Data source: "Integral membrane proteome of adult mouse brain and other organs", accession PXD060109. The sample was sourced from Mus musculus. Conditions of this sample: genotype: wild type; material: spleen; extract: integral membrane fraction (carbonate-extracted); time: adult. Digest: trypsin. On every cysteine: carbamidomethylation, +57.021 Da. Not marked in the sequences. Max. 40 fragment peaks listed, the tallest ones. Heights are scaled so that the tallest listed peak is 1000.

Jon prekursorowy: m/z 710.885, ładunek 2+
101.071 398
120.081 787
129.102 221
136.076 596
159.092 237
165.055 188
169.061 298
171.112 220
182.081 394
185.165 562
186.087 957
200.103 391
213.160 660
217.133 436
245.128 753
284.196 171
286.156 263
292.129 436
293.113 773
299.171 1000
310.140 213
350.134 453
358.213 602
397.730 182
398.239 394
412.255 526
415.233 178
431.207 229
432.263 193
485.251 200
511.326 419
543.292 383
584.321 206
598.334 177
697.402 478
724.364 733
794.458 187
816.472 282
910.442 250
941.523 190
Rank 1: IVAQVWPFLGQY
Confidence: 0.99
Mods: none; Calculated monoisotopic mass: 1419.7551 Da; Explained intensity: 89%; Taxon: Mus musculus; Order taken from the database: I1-V2, L9-G10
Fragment annotation:
101.071 398 (imm. Q)
120.081 787 (imm. F)
129.102 221 (none)
136.076 596 (imm. Y)
159.092 237 (imm. W)
165.055 188 (none)
169.061 298 (none)
171.112 220 (int VA)
182.081 394 (y1)
185.165 562 (a2)
186.087 957 (int GQ)
200.103 391 (int AQ)
213.160 660 (b2)
217.133 436 (int PF-CO)
245.128 753 (int PF)
284.196 171 (b3)
286.156 263 (int VW)
292.129 436 (y2-H2O)
293.113 773 (y2-NH3)
299.171 1000 (int VAQ)
310.140 213 (y2)
350.134 453 (y3-NH3)
358.213 602 (int PFL)
397.730 182 (none)
398.239 394 (int VAQV)
412.255 526 (b4)
415.233 178 (int PFLG)
431.207 229 (int WPF)
432.263 193 (none)
485.251 200 (int AQVW)
511.326 419 (b5)
543.292 383 (int PFLGQ)
584.321 206 (none)
598.334 177 (none)
697.402 478 (b6)
724.364 733 (y6)
794.458 187 (b7)
816.472 282 (none)
910.442 250 (y7)
941.523 190 (b8)